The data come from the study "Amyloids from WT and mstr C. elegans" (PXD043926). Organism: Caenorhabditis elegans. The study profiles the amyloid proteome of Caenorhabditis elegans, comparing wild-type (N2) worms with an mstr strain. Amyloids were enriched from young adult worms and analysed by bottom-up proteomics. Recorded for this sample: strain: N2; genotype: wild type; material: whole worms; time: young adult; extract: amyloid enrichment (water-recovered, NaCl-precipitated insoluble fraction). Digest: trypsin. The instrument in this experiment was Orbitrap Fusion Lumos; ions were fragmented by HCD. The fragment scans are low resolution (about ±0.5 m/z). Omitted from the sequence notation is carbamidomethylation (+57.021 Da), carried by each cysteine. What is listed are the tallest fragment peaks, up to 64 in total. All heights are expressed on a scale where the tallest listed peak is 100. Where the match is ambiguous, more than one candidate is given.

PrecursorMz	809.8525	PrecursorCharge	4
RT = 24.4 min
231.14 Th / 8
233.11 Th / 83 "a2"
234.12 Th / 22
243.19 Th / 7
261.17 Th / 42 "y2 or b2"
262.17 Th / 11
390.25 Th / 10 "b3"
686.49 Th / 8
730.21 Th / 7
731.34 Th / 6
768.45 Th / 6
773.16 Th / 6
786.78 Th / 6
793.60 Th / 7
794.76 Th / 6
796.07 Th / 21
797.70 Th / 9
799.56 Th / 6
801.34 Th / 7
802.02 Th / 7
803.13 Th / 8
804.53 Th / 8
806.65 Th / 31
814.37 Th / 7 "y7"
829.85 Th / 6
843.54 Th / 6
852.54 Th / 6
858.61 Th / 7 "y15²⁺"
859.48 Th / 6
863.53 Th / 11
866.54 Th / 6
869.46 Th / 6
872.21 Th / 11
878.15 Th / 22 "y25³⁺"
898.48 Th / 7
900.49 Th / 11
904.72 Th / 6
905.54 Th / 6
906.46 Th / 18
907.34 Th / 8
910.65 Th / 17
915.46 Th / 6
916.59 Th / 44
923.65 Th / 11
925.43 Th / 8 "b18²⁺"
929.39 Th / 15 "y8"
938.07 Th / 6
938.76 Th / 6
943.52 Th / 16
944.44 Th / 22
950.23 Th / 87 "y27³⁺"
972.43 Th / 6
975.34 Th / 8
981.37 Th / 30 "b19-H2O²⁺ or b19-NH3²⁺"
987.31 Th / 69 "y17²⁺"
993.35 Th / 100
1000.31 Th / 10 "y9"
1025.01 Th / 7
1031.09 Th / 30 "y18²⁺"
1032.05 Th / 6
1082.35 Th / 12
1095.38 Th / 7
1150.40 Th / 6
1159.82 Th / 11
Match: FLETN[+0.9840]GKEGAGASEEEKAEEEADEEGHTEL [moderate, 65%]; or something else [very low, 35%]
Neutral mass: 3235.381 Da